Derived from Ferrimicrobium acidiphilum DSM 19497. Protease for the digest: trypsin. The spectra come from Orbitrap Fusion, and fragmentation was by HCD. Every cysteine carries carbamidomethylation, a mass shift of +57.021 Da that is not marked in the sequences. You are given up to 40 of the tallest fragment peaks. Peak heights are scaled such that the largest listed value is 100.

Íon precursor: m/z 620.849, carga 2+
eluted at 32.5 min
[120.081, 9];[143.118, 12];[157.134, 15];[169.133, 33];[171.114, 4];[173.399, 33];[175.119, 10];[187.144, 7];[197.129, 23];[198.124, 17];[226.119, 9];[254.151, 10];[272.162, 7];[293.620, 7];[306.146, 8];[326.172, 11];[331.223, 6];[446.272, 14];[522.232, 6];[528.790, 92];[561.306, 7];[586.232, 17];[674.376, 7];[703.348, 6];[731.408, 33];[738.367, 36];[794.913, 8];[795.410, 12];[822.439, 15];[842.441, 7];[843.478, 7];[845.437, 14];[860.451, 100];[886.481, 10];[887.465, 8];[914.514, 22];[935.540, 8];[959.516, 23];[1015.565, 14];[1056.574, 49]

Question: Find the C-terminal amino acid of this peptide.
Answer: That is arginine (R).

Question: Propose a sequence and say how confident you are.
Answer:
- AIPVEGLDSALR, probability 0.99

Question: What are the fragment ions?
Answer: 143.118 is internal GL-CO, 157.134 is a2, 169.133 is internal PV-CO, 171.114 is internal GL, 175.119 is y1, 197.129 is internal PV, 254.151 is internal SAL-H2O, 272.162 is internal SAL, 326.172 is internal PVE, 446.272 is y4, 528.790 is y10^2+, 561.306 is y5, 674.376 is y6, 731.408 is y7, 842.441 is y8-H2O, 860.451 is y8, 959.516 is y9, 1056.574 is y10

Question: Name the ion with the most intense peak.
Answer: The peak at m/z 860.451 comes from y8, that is, the last 8 residues (EGLDSALR), charge 1+.

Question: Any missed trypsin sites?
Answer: None.

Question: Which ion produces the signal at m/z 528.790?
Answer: The ion y10^2+ accounts for m/z 528.790: the last 10 residues (PVEGLDSALR), charge 2+.

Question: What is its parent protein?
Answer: Glutamine synthetase (glnA1, A0A0D8FVU3), residues 44 to 55.